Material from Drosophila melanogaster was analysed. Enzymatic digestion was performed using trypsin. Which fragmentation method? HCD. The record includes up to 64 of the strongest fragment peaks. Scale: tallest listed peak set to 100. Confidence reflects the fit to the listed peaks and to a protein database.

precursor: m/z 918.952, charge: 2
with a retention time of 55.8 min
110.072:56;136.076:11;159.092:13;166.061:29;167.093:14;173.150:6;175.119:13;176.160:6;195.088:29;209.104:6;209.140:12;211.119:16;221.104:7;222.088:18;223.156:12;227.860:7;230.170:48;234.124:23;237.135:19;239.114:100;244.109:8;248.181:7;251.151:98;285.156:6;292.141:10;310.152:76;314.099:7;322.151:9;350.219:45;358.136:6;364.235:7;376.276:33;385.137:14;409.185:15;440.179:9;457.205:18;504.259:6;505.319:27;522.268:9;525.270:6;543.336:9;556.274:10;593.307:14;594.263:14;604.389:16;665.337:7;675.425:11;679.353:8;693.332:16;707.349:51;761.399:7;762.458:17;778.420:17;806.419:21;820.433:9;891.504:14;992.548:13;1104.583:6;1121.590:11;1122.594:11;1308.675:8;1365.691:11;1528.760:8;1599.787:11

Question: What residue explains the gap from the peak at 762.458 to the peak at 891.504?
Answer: For a gap of 129.046, the match is glutamate (E), with residue mass 129.043.

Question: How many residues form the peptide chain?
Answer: Number of residues: 14.

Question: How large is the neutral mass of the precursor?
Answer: First m/z − 1.00728, then × 2: 1835.889 Da.

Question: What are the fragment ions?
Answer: y1 +K(+229.16) (376.276), y2 +E (505.319), y3 +V (604.389), y4 +A (675.425), y5 +S (762.458), y6 +E (891.504), y7 +T (992.548), y8 +E (1121.590), b2 +TH (239.114), b3 +A (310.152), b2-H2O (221.104), b3-H2O (292.141), a2 (211.119), immonium H (110.072), immonium Y (136.076), immonium W (159.092), intact tag (230.170), y8 isotope (1122.594)

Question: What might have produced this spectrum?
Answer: THAYGWETESAVEK(+229.16), probability 99%

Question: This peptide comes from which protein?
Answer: Cysteine desulfurase, mitochondrial (Nfs1, Q9VKD3), residues 97 to 110.

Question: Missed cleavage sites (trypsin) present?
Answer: Zero missed sites.